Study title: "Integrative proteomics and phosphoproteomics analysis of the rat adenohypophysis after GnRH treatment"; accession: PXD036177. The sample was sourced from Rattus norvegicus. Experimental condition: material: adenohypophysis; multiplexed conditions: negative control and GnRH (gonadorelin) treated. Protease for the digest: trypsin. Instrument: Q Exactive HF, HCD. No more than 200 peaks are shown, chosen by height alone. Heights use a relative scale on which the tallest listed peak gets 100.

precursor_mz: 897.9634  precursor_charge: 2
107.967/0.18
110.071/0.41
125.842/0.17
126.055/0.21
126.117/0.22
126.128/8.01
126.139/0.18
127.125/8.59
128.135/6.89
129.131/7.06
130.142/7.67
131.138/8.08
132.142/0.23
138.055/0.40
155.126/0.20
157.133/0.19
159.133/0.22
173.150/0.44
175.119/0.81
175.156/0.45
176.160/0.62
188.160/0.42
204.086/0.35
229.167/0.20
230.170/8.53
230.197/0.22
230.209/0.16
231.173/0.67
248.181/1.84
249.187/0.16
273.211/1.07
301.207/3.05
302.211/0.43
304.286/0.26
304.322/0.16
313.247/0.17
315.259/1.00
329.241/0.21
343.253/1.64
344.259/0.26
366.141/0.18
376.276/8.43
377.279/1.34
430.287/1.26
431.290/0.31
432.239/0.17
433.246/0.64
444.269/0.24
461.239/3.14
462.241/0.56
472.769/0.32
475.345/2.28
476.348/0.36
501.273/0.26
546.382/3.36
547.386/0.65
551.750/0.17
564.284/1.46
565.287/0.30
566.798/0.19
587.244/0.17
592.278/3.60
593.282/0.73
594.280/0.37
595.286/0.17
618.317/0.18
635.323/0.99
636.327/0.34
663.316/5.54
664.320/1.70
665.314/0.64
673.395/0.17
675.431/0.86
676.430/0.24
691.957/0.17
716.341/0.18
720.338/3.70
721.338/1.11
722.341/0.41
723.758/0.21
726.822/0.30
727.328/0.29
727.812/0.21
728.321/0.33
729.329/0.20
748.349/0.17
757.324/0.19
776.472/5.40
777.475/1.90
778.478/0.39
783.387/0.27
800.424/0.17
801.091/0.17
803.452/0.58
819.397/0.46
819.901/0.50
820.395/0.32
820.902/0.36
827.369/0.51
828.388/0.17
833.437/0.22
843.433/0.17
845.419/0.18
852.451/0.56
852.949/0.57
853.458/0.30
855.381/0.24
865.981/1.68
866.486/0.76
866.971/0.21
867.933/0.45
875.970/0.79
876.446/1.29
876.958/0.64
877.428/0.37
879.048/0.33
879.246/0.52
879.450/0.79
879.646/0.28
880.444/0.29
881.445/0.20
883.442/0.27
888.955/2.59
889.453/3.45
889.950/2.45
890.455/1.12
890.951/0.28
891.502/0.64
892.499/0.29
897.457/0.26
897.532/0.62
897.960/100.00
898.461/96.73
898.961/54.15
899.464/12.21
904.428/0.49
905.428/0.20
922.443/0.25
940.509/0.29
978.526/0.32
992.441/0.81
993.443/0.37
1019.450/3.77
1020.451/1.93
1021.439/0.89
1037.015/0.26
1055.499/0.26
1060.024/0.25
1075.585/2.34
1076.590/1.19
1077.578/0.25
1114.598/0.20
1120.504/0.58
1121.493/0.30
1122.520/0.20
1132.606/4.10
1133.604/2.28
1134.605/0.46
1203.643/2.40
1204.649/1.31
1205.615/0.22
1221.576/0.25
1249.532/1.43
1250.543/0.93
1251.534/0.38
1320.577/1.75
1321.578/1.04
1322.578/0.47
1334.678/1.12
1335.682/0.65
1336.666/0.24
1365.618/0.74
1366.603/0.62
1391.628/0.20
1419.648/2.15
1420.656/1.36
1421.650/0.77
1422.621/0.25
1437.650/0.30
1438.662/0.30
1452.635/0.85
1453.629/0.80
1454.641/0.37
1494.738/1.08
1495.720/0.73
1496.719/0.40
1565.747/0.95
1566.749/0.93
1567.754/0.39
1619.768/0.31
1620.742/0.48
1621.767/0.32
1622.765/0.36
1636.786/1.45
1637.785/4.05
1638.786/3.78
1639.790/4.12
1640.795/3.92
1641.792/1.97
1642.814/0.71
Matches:
* [+229.1629]-AC[+57.0215]MAGPSDTEAVK[+229.1629] | near certain
PTMs: a TMT 6/10/11-plex tag on the N-terminus, carbamidomethylation on C2 and a TMT 6/10/11-plex tag on K13
Molecular formula: C69[13C]8H129N17[15N]2O25S2
Precursor mass error: +3.6 ppm
Matched intensity: 86%
Backbone bonds with an ion: 12 of 12
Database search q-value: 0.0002
Protein: Kinectin 1 (Ktn1, A0A8I6A4W2)
Location: 1078-1090
Organism: Rattus norvegicus
Neutral mass: 1793.912 Da
Order not shown by the fragments: none
Explained peaks: 376.276 is y(1) | 475.345 is y(2) | 546.382 is y(3) | 675.431 is y(4) | 776.472 is y(5) | 891.502 is y(6) | 978.526 is y(7) | 1075.585 is y(8) | 1132.606 is y(9) | 1203.643 is y(10) | 1334.678 is y(11) | 301.207 is b(1) | 461.239 is b(2) | 592.278 is b(3) | 663.316 is b(4) | 720.338 is b(5) | 904.428 is b(7) | 1019.450 is b(8) | 1120.504 is b(9) | 1249.532 is b(10) | 1320.577 is b(11) | 1419.648 is b(12) | 1114.598 is y(9)-H2O | 273.211 is a(1) | 433.246 is a(2) | 564.284 is a(3) | 635.323 is a(4) | 888.955 is prec-H2O 2+ | 889.453 is prec-NH3 2+ | 897.960 is prec 2+ | 230.170 is intact tag | 126.117 is reporter | 126.128 is reporter | 127.125 is reporter | 128.135 is reporter | 129.131 is reporter | 130.142 is reporter | 131.138 is reporter | 132.142 is reporter isotope | 231.173 is intact tag isotope | 302.211 is b(1) isotope | 377.279 is y(1) isotope | 462.241 is b(2) isotope | 476.348 is y(2) isotope | 547.386 is y(3) isotope | 565.287 is a(3) isotope | 593.282 is b(3) isotope | 636.327 is a(4) isotope | 664.320 is b(4) isotope | 676.430 is y(4) isotope | 721.338 is b(5) isotope | 722.341 is b(5) 2nd isotope | 777.475 is y(5) isotope | 778.478 is y(5) 2nd isotope | 889.950 is prec-NH3 2+ isotope | 890.455 is prec-NH3 2+ 2nd isotope | 890.951 is prec-NH3 2+ 3rd isotope | 892.499 is y(6) isotope | 898.461 is prec 2+ isotope | 898.961 is prec 2+ 2nd isotope | 899.464 is prec 2+ 3rd isotope | 905.428 is b(7) isotope | 1020.451 is b(8) isotope | 1076.590 is y(8) isotope | 1133.604 is y(9) isotope | 1134.605 is y(9) 2nd isotope | 1204.649 is y(10) isotope | 1250.543 is b(10) isotope | 1321.578 is b(11) isotope | 1322.578 is b(11) 2nd isotope | 1335.682 is y(11) isotope | 1420.656 is b(12) isotope | 1421.650 is b(12) 2nd isotope